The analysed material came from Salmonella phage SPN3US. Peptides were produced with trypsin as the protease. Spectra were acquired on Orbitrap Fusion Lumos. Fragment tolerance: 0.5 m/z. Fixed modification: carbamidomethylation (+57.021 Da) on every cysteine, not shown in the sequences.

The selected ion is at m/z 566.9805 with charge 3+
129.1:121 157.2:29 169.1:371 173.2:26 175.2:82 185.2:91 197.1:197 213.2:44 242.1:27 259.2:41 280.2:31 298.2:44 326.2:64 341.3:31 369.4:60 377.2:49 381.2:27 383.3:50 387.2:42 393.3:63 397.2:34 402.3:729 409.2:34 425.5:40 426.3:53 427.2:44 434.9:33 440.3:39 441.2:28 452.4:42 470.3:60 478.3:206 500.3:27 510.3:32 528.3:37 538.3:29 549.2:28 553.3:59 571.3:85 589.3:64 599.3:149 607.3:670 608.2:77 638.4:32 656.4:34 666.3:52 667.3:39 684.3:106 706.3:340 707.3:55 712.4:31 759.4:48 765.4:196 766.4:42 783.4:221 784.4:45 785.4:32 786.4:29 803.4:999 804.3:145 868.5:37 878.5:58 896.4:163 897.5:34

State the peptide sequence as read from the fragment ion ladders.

In neutral form, the 3+ precursor at m/z 566.9805 has a mass of 1697.920 Da.

y ladder from the C-terminus, baseline water + proton = 19.018:
y1 175.2: +156.2 = R
y3 377.2: +202.0 = possibly A + M, or D + S, or T + T
y4 478.3: +101.1 = T
y5 607.3: +129.0 = E
y6 706.3: +99.0 = V
y7 803.4: +97.1 = P
Subtracting the last y ion from MH+: 895.5 = a stretch of undetermined residues

In the b series, reading runs from the N-terminus and begins at a proton (1.007):
b2 213.2: +212.2 = possibly D + P, or L/I + V
b3 341.3: +128.1 = K/Q
b4 470.3: +129.0 = E
b5 599.3: +129.0 = E
b7 783.4: +184.1 = possibly A + L/I, or P + S
b8 896.4: +113.0 = L/I

Reading, N- to C-terminus: (212.2 Da)(K/Q)EE(184.1 Da)LPVET(202.0 Da)R (unresolved stretches are given as masses). Any L could be I.

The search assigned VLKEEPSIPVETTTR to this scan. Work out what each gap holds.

VL accounts for the 212.2 gap (calc. 212.152).
PS accounts for the 184.1 gap (calc. 184.085).
TT accounts for the 202.0 gap (calc. 202.095).
Its calculated mass is 1697.920 Da, and the precursor gives 1697.920.

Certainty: 99%
Ion assignments: 175.2 [y1]; 377.2 [y3]; 478.3 [y4]; 607.3 [y5]; 706.3 [y6]; 803.4 [y7]; 402.3 [y7++]; 213.2 [b2]; 341.3 [b3]; 470.3 [b4]; 599.3 [b5]; 783.4 [b7]; 896.4 [b8]; 712.4 [b13++]; 259.2 [y2-NH3]; 589.3 [y5-H2O]; 765.4 [b7-H2O]; 878.5 [b8-H2O]; 185.2 [a2]; 571.3 [a5]; 608.2 [y5 13C]; 707.3 [y6 13C]; 784.4 [b7 13C]; 804.3 [y7 13C]; 897.5 [b8 13C]